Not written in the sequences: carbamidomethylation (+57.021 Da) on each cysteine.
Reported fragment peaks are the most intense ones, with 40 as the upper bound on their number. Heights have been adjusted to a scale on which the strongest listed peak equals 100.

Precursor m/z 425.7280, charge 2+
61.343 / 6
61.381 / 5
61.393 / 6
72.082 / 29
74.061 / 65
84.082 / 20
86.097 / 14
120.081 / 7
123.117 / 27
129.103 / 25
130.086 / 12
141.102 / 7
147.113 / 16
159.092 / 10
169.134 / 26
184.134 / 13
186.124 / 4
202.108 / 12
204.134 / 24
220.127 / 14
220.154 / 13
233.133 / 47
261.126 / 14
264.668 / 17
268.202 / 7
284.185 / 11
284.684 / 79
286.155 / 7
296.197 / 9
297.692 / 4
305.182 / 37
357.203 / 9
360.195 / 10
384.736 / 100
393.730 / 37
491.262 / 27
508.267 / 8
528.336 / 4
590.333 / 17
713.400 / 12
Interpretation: M[Oxidation]LVWTGK
Estimated confidence: 99%
Modified residues: oxidation on M1; Molecular formula: C39H63N9O10S; Monoisotopic mass: 849.4419 Da; Intensity explained: 51%; Backbone bonds with an ion: 5 of 6; From protein: UPF0389 protein CG9231 (CG9231, Q9VW12); Measured neutral mass: 849.441 Da
Fragment annotation: 72.082 (V immonium) | 74.061 (T immonium) | 84.082 (K-NH3 immonium) | 86.097 (L/I immonium) | 129.103 (y1-H2O) | 130.086 (y1-NH3) | 147.113 (y1) | 159.092 (W immonium) | 186.124 (y2-H2O) | 204.134 (y2) | 233.133 (a2) | 261.126 (b2) | 296.197 (b3-CH4SO) | 305.182 (y3) | 360.195 (b3) | 393.730 (prec-CH4SO 2+) | 491.262 (y4) | 590.333 (y5)

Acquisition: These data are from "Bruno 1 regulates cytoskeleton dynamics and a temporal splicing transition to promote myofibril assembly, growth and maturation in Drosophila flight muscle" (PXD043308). Sample species: Drosophila melanogaster. Digestion was done with trypsin. Instrument: Q Exactive HF; fragmentation: HCD.